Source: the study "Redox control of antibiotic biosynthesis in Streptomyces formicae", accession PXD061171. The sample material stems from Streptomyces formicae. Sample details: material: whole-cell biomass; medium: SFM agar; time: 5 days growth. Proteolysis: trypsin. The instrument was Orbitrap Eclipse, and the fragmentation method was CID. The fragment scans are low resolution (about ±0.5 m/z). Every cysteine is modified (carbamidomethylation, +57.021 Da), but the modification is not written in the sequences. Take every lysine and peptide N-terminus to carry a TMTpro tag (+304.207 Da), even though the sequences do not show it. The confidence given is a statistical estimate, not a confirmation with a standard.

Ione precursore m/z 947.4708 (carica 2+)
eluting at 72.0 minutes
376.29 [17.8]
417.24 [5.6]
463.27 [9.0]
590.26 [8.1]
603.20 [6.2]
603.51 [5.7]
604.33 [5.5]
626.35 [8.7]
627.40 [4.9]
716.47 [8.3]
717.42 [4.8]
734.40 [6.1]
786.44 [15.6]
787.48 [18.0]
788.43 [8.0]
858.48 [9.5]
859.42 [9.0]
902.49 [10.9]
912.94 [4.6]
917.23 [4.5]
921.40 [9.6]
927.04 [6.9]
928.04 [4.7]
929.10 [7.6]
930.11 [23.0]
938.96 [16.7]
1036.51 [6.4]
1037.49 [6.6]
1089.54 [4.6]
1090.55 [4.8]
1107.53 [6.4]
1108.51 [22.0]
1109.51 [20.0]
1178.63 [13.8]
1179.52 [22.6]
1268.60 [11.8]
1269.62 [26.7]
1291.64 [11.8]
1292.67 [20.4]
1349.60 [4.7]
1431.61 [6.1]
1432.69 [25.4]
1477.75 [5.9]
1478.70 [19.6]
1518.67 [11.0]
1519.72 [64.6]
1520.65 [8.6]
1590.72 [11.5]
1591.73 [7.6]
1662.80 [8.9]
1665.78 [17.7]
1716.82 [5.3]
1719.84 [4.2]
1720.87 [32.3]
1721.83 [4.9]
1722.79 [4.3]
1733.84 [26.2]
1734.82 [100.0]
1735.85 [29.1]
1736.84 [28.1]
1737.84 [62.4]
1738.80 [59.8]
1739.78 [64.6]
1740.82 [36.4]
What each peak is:
| m/z | ion |
|---|---|
| 417.24 | y3 +IER |
| 603.51 | y5 +GE |
| 716.47 | y6 +L |
| 787.48 | y7 +A |
| 858.48 | y8 +A |
| 1108.51 | y10 +YS |
| 1268.60 | y11 +C |
| 1431.61 | y12 +Y |
| 1518.67 | y13 +S |
| 376.29 | b1 +A |
| 463.27 | b2 +S |
| 626.35 | b3 +Y |
| 786.44 | b4 +C |
| 1036.51 | b6 +YS |
| 1107.53 | b7 +A |
| 1178.63 | b8 +A |
| 1291.64 | b9 +L |
| 1477.75 | b11 +GE |
| 1590.72 | b12 +I |
| 1719.84 | b13 +E |
| 1089.54 | b7-H2O |
| 921.40 | a5 |
| 717.42 | y6+i |
| 788.43 | y7+i |
| 1591.73 | b12+i |
Leading candidate: ASYCYSAALGEIER
Match confidence: 99%
Molecular formula: C76[13C]7H129N19[15N]2O27S
Calculated mass: 1892.9263 Da
Precursor mass error: +0.4 ppm
Backbone bonds with an ion: 11 of 13
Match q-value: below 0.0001
Source protein: Uncharacterized protein (KY5_3446, A0A291QAI6)
Observed mass: 1892.927 Da
Residues the ladder does not order: Y5-S6, G10-E11